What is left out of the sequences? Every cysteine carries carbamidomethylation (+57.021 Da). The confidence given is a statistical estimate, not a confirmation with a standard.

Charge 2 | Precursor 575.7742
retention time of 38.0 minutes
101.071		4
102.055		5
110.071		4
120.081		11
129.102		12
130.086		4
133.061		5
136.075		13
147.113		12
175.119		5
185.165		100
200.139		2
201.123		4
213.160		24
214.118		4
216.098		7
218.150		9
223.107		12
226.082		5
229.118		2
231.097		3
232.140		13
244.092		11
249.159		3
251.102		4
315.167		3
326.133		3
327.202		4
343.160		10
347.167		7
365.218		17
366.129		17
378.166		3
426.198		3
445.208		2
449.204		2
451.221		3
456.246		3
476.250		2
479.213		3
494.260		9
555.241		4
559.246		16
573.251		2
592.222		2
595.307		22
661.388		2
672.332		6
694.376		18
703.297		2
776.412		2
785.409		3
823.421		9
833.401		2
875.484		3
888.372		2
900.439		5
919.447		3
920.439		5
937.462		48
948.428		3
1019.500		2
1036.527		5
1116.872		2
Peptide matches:
1) SYDILPDDGR, 99%
Modifications: none; Formula: C49H75N13O19; Monoisotopic mass: 1149.5302 Da; Cleavages seen: 7 of 9; Precursor neutral mass: 1149.534 Da; Stretches of unproven order: S1-Y2, P6-D7
Ions assigned: immonium Y (136.08); y1 (175.12); a2 (223.11); y2 (232.14); b2 (251.10); y3 (347.17); b3 (366.13); a4 (451.22); b4 (479.21); y5 (559.25); y6 (672.33); y7 (785.41); y8 (900.44)

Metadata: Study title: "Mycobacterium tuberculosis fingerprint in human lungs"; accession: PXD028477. Species in the dataset: Homo sapiens and Mycobacterium tuberculosis H37Rv. Conditions of this sample: material: exhaled breath condensate; extract: total protein, trypsin digest. Enzyme: trypsin. The experiment used Q Exactive HF-X as its mass spectrometer.